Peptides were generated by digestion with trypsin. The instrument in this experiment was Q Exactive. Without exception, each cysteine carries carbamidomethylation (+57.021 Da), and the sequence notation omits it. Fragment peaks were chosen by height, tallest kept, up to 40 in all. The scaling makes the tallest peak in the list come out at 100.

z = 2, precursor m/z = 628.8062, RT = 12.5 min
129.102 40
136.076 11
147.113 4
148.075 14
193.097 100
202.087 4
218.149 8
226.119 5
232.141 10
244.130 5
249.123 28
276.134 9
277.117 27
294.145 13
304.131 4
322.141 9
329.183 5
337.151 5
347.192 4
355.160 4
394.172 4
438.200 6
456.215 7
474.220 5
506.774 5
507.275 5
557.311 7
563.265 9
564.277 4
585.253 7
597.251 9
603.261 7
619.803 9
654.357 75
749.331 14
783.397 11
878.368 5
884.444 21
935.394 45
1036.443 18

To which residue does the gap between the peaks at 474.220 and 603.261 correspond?
Between the peaks lies a gap of 129.041, matching glutamate (E), for which the residue mass is 129.043.

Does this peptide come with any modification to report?
No, none.

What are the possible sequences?
#1 EDKTEPPVEGR (highly likely)

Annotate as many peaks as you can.
232.141 [y2], 355.160 [b3-H2O], 474.220 [b4], 506.774 [y9 2+], 507.275 [y9 2+ 13C], 585.253 [b5-H2O], 603.261 [b5], 619.803 [precursor-H2O 2+], 654.357 [y6], 783.397 [y7], 884.444 [y8]

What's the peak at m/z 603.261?
m/z 603.261, ion b5, the first 5 residues (EDKTE), charge 1+.

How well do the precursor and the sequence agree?
Calculated m/z: 628.8095; error: -5.2 ppm.